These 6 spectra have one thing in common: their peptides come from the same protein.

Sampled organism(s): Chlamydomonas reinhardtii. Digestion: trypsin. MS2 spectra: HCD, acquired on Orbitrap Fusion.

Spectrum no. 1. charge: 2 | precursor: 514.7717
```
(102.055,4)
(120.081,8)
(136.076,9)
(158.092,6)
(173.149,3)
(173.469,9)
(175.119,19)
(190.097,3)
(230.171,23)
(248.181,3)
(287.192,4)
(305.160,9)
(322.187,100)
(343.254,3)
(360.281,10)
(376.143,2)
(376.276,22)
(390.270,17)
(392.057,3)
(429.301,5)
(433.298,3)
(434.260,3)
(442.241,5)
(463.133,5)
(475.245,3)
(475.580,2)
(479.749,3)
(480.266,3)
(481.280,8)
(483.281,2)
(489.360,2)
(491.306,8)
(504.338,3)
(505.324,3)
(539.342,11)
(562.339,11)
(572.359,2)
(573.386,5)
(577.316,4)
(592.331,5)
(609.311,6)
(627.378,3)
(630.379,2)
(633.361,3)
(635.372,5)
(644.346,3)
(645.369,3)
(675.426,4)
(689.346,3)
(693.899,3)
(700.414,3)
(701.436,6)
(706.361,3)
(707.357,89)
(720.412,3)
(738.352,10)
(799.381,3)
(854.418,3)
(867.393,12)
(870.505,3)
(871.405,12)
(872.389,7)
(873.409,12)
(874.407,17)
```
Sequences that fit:
1) [TMT6plex]-GFGTDFR	very likely, 90%
Ion assignments: 175.119 -> y1, 322.187 -> y2, 287.192 -> b1, 434.260 -> b2, 592.331 -> b4, 707.357 -> b5, 854.418 -> b6, 158.092 -> y1-NH3, 305.160 -> y2-NH3, 689.346 -> b5-H2O, 120.081 -> imm(F), 230.171 -> tag ion

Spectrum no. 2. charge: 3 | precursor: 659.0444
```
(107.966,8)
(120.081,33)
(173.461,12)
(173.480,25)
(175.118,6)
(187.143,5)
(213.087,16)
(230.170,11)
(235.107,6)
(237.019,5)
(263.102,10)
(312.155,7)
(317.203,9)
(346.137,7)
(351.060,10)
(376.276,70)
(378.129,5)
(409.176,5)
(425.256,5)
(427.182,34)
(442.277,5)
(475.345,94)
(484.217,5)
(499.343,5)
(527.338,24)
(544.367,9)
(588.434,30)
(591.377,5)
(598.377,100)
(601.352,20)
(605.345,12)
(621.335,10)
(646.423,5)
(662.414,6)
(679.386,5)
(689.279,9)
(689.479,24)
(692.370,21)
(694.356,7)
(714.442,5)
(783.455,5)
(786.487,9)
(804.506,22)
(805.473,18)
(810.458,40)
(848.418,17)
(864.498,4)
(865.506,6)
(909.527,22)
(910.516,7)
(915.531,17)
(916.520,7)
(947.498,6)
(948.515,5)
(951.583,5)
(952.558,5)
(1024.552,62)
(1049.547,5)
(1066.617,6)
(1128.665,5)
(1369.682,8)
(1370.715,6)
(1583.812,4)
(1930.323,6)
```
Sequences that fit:
1) [TMT6plex]-SPIAPDVDFDTLVK[TMT6plex]	near certain, 99%
Ion assignments: 376.276 -> y1, 475.345 -> y2, 588.434 -> y3, 689.479 -> y4, 804.506 -> y5, 951.583 -> y6, 317.203 -> b1, 527.338 -> b3, 598.377 -> b4, 810.458 -> b6, 909.527 -> b7, 1024.552 -> b8, 786.487 -> y5-H2O, 1369.682 -> b11-H2O, 499.343 -> a3, 213.087 -> int PD, 235.107 -> int DF-CO, 263.102 -> int DF, 312.155 -> int PDV, 378.129 -> int DFD, 427.182 -> int PDVD, 689.279 -> int PDVDFD, 120.081 -> imm(F), 230.170 -> tag ion

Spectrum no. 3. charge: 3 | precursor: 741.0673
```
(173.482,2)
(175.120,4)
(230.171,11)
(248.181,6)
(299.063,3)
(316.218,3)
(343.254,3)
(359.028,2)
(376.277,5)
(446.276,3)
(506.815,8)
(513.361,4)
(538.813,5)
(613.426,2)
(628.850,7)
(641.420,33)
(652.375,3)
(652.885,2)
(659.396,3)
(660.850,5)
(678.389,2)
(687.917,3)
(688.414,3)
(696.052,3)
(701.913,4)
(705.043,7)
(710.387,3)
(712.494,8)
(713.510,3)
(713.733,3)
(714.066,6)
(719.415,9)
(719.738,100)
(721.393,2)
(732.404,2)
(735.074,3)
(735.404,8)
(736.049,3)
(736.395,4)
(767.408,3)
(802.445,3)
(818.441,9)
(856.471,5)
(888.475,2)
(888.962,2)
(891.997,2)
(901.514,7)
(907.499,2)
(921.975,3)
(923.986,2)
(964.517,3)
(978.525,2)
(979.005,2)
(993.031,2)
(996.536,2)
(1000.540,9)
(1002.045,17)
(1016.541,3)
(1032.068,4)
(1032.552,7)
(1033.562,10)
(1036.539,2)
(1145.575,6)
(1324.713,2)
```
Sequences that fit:
1) [TMT6plex]-NM[Oxidation]K[TMT6plex]LDEDVNLEAISR	near certain, 99%
Ion assignments: 175.120 -> y1, 446.276 -> y4, 802.445 -> y7, 901.514 -> y8, 1016.541 -> y9, 1145.575 -> y10, 538.813 -> b5²⁺, 660.850 -> b7²⁺, 710.387 -> b8²⁺, 767.408 -> b9²⁺, 888.475 -> b11²⁺, 923.986 -> b12²⁺, 316.218 -> a1, 719.738 -> precursor-CH4SO³⁺, 735.074 -> precursor-H2O³⁺, 735.404 -> precursor-NH3³⁺, 230.171 -> tag ion

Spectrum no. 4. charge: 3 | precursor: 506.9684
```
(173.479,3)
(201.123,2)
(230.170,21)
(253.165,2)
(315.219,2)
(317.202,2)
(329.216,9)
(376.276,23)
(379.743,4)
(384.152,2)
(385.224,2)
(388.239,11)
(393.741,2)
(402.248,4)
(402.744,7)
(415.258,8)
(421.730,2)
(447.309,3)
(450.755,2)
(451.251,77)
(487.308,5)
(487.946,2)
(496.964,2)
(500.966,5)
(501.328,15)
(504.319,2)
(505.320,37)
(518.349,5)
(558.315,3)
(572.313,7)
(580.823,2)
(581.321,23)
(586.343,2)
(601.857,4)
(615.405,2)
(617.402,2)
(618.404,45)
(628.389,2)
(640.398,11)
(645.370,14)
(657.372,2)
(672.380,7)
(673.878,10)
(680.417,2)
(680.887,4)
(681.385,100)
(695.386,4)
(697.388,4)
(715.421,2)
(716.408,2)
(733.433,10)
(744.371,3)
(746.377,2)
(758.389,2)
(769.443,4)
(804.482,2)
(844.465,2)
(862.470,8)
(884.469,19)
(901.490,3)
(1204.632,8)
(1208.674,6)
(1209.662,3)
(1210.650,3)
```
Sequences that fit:
1) [TMT6plex]-SAIREDIEK[TMT6plex]	near certain, 99%
Ion assignments: 376.276 -> y1, 505.320 -> y2, 253.165 -> y2²⁺, 618.404 -> y3, 733.433 -> y4, 862.470 -> y5, 601.857 -> y8²⁺, 317.202 -> b1, 388.239 -> b2, 501.328 -> b3, 329.216 -> b4²⁺, 393.741 -> b5²⁺, 901.490 -> b6, 451.251 -> b6²⁺, 572.313 -> b8²⁺, 487.308 -> y2-H2O, 715.421 -> y4-H2O, 716.408 -> y4-NH3, 844.465 -> y5-H2O, 640.398 -> b4-NH3, 769.443 -> b5-NH3, 385.224 -> b5-NH3²⁺, 884.469 -> b6-NH3, 500.966 -> precursor-H2O³⁺, 230.170 -> tag ion

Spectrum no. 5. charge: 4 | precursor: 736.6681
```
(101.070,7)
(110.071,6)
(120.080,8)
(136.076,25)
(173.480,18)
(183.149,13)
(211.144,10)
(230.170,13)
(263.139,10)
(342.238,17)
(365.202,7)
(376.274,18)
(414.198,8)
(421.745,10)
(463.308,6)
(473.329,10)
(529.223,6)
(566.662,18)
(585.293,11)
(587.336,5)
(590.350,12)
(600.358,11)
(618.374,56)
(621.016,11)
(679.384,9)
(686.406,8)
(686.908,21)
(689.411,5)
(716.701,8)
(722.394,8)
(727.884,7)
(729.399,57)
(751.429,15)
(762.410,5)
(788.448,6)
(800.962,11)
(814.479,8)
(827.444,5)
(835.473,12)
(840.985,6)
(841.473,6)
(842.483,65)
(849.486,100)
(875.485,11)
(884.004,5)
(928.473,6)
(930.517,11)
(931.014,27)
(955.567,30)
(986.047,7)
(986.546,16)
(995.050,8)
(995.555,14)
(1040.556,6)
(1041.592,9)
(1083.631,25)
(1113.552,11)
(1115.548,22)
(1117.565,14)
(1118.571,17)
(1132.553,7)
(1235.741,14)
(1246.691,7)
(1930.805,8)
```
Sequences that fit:
1) [TMT6plex]-ELQELIQYPVEHPEK[TMT6plex]FEK[TMT6plex]	near certain, 99%
Ion assignments: 376.274 -> y1, 1235.741 -> y6, 618.374 -> y6²⁺, 686.908 -> y7²⁺, 751.429 -> y8²⁺, 800.962 -> y9²⁺, 849.486 -> y10²⁺, 566.662 -> y10³⁺, 931.014 -> y11²⁺, 621.016 -> y11³⁺, 995.050 -> y12²⁺, 600.358 -> b3, 729.399 -> b4, 842.483 -> b5, 955.567 -> b6, 1083.631 -> b7, 1246.691 -> b8, 840.985 -> y10-NH3²⁺, 986.047 -> y12-H2O²⁺, 986.546 -> y12-NH3²⁺, 101.070 -> imm(Q), 110.071 -> imm(H), 120.080 -> imm(F), 136.076 -> imm(Y), 230.170 -> tag ion, 995.555 -> y12²⁺ isotope

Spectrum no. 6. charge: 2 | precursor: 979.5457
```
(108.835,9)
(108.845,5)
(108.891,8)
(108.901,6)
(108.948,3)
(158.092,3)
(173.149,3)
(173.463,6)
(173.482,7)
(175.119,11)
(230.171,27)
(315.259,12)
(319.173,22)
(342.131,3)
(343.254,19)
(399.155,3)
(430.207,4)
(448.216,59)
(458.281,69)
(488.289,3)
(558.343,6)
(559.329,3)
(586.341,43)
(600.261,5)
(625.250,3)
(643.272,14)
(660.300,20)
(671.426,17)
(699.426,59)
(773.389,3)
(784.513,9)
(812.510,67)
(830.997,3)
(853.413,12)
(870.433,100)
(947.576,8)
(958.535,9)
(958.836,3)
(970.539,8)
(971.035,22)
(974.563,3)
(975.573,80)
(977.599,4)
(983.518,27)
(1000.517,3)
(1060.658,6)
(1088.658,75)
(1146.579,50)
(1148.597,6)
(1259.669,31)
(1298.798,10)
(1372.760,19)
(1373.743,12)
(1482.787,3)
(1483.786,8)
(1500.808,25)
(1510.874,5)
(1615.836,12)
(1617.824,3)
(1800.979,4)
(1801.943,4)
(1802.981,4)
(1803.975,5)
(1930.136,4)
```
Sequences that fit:
1) [TMT6plex]-LDQLIYIPLPDEGSR	near certain, 99%
Ion assignments: 175.119 -> y1, 319.173 -> y3, 448.216 -> y4, 660.300 -> y6, 870.433 -> y8, 983.518 -> y9, 1146.579 -> y10, 1259.669 -> y11, 1372.760 -> y12, 1500.808 -> y13, 1615.836 -> y14, 343.254 -> b1, 458.281 -> b2, 586.341 -> b3, 699.426 -> b4, 812.510 -> b5, 975.573 -> b6, 1088.658 -> b7, 1298.798 -> b9, 1510.874 -> b11, 158.092 -> y1-NH3, 430.207 -> y4-H2O, 643.272 -> y6-NH3, 853.413 -> y8-NH3, 1482.787 -> y13-H2O, 1483.786 -> y13-NH3, 315.259 -> a1, 558.343 -> a3, 671.426 -> a4, 784.513 -> a5, 947.576 -> a6, 1060.658 -> a7, 970.539 -> precursor-H2O²⁺, 971.035 -> precursor-NH3²⁺, 342.131 -> int PDE, 399.155 -> int PDEG, 230.171 -> tag ion

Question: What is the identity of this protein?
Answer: Uncharacterized protein (CHLRE_06g269950v5, A8HW56).

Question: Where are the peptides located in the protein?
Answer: NMKLDEDVNLEAISR (394-408), ELQELIQYPVEHPEKFEK (495-512), LDQLIYIPLPDEGSR (646-660), SPIAPDVDFDTLVK (671-684), SAIREDIEK (704-712), GFGTDFR (774-780).

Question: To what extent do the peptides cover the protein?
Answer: Together they cover 78 out of 817 residues (10%).